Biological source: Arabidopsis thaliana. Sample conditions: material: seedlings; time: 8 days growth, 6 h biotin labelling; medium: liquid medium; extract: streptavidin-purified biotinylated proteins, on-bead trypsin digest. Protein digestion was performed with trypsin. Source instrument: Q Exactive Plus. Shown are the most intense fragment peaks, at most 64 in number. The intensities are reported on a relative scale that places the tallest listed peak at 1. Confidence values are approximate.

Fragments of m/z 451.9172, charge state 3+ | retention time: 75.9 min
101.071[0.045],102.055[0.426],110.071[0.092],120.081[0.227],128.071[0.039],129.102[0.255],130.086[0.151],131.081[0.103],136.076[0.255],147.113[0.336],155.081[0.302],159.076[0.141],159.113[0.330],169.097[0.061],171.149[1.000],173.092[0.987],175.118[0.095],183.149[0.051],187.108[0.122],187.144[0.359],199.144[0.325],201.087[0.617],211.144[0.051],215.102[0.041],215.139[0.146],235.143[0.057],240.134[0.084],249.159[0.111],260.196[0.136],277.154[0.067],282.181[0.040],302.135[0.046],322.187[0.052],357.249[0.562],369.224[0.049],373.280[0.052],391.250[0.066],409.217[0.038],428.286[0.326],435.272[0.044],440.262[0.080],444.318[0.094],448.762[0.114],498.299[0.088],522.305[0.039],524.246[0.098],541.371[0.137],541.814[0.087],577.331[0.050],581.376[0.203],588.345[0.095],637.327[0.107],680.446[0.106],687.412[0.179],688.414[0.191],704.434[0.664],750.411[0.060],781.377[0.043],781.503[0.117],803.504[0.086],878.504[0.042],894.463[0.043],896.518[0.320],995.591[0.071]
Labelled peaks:
y1 +K 147.113
y2 +L 260.196
y3 +I 373.280
y3 2+ 187.144
y4 +A 444.318
y5 +H 581.376
y6 +V 680.446
y7 2+ +T 391.250
y8 +D 896.518
y8 2+ 448.762
y9 +V 995.591
y9 2+ 498.299
y10 2+ +S 541.814
y11 2+ +A 577.331
b2 +AE 201.087
y1-H2O 129.102
y1-NH3 130.086
y8-H2O 878.504
a2 173.092
int. SVD 302.135
int. HAI 322.187
int. TVHA 409.217
int. HAIL 435.272
Imm-E 102.055
Imm-H 110.071
First choice: AEASVDTVHAILK (0.99)
Modified residues: none
Chemical formula: C59H100N16O20
Calculated monoisotopic mass: 1352.7300 Da
Precursor error: -0.2 ppm
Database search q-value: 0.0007
Organism: Arabidopsis thaliana
Observed mass: 1352.730 Da
Cleavage: one end was not made by the enzyme